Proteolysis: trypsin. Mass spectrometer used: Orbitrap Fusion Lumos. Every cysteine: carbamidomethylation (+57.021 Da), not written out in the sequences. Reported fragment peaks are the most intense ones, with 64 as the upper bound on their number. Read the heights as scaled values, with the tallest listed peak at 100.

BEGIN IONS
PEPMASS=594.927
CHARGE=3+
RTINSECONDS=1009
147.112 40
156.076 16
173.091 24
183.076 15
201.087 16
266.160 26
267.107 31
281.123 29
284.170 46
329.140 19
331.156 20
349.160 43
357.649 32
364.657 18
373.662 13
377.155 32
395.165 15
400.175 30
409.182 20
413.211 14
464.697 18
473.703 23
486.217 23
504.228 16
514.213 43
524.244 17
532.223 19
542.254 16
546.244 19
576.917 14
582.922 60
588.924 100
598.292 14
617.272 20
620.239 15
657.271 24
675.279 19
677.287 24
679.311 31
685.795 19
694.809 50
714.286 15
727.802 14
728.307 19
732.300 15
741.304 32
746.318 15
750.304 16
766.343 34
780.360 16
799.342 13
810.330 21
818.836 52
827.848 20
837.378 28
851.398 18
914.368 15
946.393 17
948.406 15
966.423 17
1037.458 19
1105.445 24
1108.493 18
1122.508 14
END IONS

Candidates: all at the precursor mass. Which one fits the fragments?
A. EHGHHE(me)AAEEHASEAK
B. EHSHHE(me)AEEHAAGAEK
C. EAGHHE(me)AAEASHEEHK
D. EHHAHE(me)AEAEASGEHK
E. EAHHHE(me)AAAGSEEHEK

Answer: C
The matched b and y ions number 6 for A, 3 for B, 22 for C, 8 for D and 6 for E.

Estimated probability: 90%
Identified fragments: {"588.92": "precursor-H2O+++", "818.84": "b15++", "694.81": "y12++", "284.17": "y2+", "514.21": "b5-H2O+", "147.11": "y1+", "766.34": "y6+", "741.30": "b14-H2O++", "377.16": "b4-H2O+", "679.31": "y5+", "267.11": "internal HE", "400.18": "b8-H2O++", "281.12": "internal HE(me)", "837.38": "y7+", "266.16": "y2-H2O+", "657.27": "b6-H2O+", "173.09": "a2+", "473.70": "b9++", "409.18": "b8++", "617.27": "y11-H2O++", "331.16": "y5-H2O++", "728.31": "b7-H2O+", "1037.46": "y9+", "675.28": "b6+", "532.22": "b5+", "546.24": "y10-NH3++", "329.14": "b6-H2O++", "1108.49": "y10+", "464.70": "b9-H2O++", "364.66": "b7-H2O++", "524.24": "y4-H2O+", "946.39": "b9+", "966.42": "y8+", "504.23": "a5+", "542.25": "y4+", "201.09": "b2+", "750.30": "b14++", "395.17": "b4+", "183.08": "b2-H2O+", "948.41": "y8-H2O+", "746.32": "b7+", "413.21": "y3+", "373.66": "b7++", "799.34": "b8-H2O+"}